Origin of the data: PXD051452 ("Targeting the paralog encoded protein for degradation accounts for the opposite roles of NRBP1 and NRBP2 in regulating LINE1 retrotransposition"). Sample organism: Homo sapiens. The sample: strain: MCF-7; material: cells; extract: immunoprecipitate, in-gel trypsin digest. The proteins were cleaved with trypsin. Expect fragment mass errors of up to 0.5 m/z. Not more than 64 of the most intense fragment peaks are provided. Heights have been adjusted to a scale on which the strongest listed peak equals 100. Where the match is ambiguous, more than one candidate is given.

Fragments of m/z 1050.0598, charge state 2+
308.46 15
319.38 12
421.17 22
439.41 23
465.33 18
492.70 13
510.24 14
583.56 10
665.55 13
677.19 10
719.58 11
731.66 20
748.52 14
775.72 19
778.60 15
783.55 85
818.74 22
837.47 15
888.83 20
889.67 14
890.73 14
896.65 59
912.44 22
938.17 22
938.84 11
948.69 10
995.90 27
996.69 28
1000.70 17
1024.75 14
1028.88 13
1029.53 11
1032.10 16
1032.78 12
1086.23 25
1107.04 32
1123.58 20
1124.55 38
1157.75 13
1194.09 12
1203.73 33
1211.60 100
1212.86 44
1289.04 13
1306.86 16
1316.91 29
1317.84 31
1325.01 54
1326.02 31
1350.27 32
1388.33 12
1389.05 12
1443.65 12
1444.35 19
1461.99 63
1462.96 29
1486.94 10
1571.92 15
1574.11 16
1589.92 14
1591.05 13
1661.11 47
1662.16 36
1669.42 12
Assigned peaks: 308.46 = b3-H2O | 439.41 = y3 or b4 | 665.55 = y5-NH3 | 731.66 = y12(2+) | 775.72 = b7 | 783.55 = y6 | 888.83 = b8 | 889.67 = b8 isotope | 896.65 = y7 | 938.17 = y16(2+) | 995.90 = y8 | 1124.55 = y9 | 1203.73 = b11 | 1211.60 = y10 | 1306.86 = y11-H2O | 1316.91 = b12 | 1325.01 = y11 | 1326.02 = y11 isotope | 1461.99 = y12 | 1462.96 = y12 isotope | 1571.92 = y13-H2O | 1589.92 = y13 | 1591.05 = y13 isotope | 1661.11 = y14 or b15
Match: [Delta:H(2)C(2)]-VVTLAQHISEVITQDYTR
Probability correct: 65%
Measured neutral mass: 2098.105 Da